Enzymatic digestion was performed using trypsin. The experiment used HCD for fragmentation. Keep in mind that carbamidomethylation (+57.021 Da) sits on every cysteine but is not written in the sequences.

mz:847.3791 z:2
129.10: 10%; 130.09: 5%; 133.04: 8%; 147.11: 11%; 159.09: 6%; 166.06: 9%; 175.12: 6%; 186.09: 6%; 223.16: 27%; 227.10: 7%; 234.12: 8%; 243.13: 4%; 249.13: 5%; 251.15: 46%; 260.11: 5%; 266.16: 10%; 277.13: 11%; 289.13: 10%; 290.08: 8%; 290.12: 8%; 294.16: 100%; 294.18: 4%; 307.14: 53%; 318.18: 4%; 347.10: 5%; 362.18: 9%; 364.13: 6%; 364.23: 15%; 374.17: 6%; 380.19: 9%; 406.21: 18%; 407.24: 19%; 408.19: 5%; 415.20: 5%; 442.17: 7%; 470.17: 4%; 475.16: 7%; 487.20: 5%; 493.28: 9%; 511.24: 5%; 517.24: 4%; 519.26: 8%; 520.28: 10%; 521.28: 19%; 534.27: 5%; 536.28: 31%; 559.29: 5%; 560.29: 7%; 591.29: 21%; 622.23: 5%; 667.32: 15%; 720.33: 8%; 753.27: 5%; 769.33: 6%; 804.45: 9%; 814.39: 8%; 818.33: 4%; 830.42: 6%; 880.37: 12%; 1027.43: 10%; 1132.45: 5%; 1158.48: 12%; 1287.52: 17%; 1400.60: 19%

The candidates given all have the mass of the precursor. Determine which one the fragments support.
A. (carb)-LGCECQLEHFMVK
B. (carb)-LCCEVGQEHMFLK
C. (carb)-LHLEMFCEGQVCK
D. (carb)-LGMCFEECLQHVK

C - (carb)-LHLEMFCEGQVCK. Per candidate, the matched b and y ions number 2 for A, 3 for B, 17 for C and 2 for D.

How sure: 99%
Fragment ions: 147.11 [y1]; 307.14 [y2]; 406.21 [y3]; 534.27 [y4]; 591.29 [y5]; 720.33 [y6]; 880.37 [y7]; 1027.43 [y8]; 1158.48 [y9]; 1287.52 [y10]; 1400.60 [y11]; 769.33 [y12^2]; 294.16 [b2]; 407.24 [b3]; 536.28 [b4]; 667.32 [b5]; 814.39 [b6]; 130.09 [y1-NH3]; 289.13 [y2-H2O]; 290.12 [y2-NH3]; 517.24 [y4-NH3]; 129.10 [a1]; 266.16 [a2]; 186.09 [internal-GQ]; 223.16 [internal-HL-CO]; 243.13 [internal-LE]; 251.15 [internal-HL]; 260.11 [internal-VC]; 290.08 [internal-CE]; 347.10 [internal-CEG]; 362.18 [internal-HLE-H2O]; 374.17 [internal-LEM]; 380.19 [internal-HLE]; 475.16 [internal-CEGQ]; 511.24 [internal-HLEM]; 133.04 [Imm-C(cam)]